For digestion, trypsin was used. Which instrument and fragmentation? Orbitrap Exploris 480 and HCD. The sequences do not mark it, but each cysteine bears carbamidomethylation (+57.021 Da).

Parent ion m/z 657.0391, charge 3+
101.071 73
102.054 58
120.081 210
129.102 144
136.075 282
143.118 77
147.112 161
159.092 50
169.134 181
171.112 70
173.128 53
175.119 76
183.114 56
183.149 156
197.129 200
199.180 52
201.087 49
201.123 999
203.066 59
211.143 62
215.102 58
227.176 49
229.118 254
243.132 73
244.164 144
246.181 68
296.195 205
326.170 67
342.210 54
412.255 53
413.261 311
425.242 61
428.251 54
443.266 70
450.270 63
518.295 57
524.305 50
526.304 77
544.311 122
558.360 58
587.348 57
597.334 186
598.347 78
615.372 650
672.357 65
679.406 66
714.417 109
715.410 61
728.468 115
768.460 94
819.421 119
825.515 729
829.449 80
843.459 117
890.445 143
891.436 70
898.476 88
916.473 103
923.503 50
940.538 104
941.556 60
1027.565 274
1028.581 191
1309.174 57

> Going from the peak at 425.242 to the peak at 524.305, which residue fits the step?
It works out to 99.063, which fits valine (V) (residue mass 99.068).

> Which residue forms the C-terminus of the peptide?
It is lysine (K).

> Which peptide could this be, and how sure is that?
* DIPVVFTAVSDPLGAQLVK 0.99

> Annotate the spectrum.
immonium Q at 101.071; immonium F at 120.081; y1-H2O at 129.102; internal-AV-CO at 143.118; y1 at 147.112; internal-PV-CO at 169.134; internal-AV at 171.112; internal-IP-CO at 183.149; internal-PV at 197.129; a2 at 201.123; internal-SD at 203.066; internal-IP at 211.143; b2 at 229.118; y4++ at 244.164; y2 at 246.181; internal-PVV at 296.195; b3 at 326.170; internal-AQLV at 412.255; y8++ at 413.261; b4 at 425.242; internal-PVVF at 443.266; b5 at 524.305; internal-PVVFT at 544.311; y5 at 558.360; y6-NH3 at 598.347; y6 at 615.372; y7 at 728.468; y8 at 825.515; b8 at 843.459; y9 at 940.538; y10 at 1027.565

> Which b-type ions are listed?
b2, b3, b4, b5 and b8.

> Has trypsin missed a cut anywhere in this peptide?
Zero.

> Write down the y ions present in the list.
y1, y2, y4, y5, y6, y7, y8, y9 and y10.

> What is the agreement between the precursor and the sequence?
The theoretical value, m/z 657.0383, yields a relative error of +1.2 ppm.